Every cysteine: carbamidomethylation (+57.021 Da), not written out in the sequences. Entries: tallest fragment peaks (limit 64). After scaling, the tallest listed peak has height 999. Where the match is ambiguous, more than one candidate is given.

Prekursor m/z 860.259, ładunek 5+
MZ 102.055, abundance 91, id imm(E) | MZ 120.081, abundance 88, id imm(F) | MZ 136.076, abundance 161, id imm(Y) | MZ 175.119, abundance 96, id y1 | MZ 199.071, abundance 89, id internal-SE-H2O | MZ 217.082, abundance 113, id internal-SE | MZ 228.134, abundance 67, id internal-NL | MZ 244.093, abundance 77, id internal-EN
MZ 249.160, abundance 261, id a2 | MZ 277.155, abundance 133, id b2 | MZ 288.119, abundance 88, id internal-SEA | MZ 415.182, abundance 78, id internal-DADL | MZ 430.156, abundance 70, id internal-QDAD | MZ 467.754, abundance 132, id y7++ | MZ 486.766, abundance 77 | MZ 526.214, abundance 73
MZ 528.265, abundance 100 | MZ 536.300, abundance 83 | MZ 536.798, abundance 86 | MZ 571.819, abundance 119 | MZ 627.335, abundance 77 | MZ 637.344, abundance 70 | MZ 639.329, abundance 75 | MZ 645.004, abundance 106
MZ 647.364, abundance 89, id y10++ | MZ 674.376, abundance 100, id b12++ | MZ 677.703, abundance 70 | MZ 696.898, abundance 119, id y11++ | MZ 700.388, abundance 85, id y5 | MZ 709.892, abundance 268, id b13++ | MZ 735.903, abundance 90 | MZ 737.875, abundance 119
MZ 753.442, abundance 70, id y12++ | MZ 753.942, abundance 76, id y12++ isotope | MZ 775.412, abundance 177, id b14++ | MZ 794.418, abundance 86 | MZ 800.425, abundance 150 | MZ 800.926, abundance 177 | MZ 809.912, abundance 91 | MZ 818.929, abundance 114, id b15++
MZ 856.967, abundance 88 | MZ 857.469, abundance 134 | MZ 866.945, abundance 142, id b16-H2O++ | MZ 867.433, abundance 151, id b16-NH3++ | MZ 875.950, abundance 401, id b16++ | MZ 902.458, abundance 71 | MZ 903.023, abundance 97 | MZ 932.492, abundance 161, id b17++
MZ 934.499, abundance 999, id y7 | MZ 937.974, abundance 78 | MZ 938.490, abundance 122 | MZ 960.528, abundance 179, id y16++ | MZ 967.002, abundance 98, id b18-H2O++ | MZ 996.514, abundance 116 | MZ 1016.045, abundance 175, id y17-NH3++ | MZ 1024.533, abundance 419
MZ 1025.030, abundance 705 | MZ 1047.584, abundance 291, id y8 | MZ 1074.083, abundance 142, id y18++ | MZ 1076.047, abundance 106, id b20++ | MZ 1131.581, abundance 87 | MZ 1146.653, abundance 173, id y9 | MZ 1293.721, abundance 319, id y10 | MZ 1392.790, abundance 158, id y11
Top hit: YLPGHKLPENVVAMSNLSEAVQDADLLVFVIPHQFIHR
Match probability: 90%
Could also be: none in contention
Elemental formula: C197H306N52O54S; Matched intensity: 63%; Bonds covered: 17 of 37; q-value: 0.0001; Species: Homo sapiens; Order not shown by the fragments: Y1-L2, P3-V12, S18-A20, V21-Q22, D23-L26, P32-H33, Q34-H37

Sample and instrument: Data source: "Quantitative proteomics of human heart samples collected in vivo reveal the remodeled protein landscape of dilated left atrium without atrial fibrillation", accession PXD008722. Sample: Homo sapiens. Sample conditions: material: right atrium biopsy; clinical group: mitral valve regurgitation; fraction: 5. The sample was digested using trypsin. For these measurements the instrument was Q Exactive and fragmentation was done by HCD.